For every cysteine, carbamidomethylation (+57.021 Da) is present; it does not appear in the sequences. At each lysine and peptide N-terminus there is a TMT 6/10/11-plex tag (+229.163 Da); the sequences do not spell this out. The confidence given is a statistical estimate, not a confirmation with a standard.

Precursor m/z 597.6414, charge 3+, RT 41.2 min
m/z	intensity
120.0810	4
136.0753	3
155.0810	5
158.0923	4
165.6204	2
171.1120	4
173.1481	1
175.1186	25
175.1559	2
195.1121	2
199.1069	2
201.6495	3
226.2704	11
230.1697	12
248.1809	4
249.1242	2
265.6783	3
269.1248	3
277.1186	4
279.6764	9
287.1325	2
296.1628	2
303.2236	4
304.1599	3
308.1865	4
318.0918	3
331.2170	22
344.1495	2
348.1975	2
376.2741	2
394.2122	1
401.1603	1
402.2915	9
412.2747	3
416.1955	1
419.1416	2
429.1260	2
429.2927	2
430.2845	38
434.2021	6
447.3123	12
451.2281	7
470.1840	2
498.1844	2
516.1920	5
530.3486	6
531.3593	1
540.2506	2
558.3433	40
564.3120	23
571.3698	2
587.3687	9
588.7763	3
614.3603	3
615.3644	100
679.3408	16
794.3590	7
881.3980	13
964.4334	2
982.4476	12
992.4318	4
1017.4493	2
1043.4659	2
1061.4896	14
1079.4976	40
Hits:
1. TVQGPPTSDDIFER (confidence 99%)
Modifications: only the fixed ones
Chemical formula: C75[13C]4H124N19[15N]O27
Matched intensity: 84%
Cleavages seen: 13 of 13
From protein: Ornithine aminotransferase, mitochondrial (OAT, P04181)
Residues: 33-46
Measured neutral mass: 1789.902 Da
Fragment ions: b4 615.3644, y9 1079.4976, b3 558.3433, b2 430.2845, y1 175.1186, y4 564.3120, b1 331.2170, y5 679.3408, y9-H2O 1061.4896, y7 881.3980, y8 982.4476, whole tag 230.1697, a4 587.3687, a2 402.2915, y3 451.2281, y6 794.3590, a3 530.3486, y3-NH3 434.2021, int(PTSDD) 516.1920, int(GP) 155.0810, a1 303.2236, int(PT-CO) 171.1120, immonium F 120.0810, int(FE) 277.1186, y1-NH3 158.0923, int(SDD) 318.0918, y2 304.1599, b2-H2O 412.2747, y10^2 588.7763, y9^2 540.2506, int(PT) 199.1069, int(TSDD) 419.1416, int(FE-CO) 249.1242, y2-NH3 287.1325, y8-H2O 964.4334, int(PP) 195.1121

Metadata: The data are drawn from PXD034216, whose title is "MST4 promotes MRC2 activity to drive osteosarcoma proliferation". The sample analysed here came from Homo sapiens. Recorded for this sample: strain: SaOS-2; material: osteosarcoma cells; tmt mix: MST4 overexpression and empty vector control, three replicates each. Protease for the digest: trypsin. Run on Orbitrap Fusion, fragmented with HCD.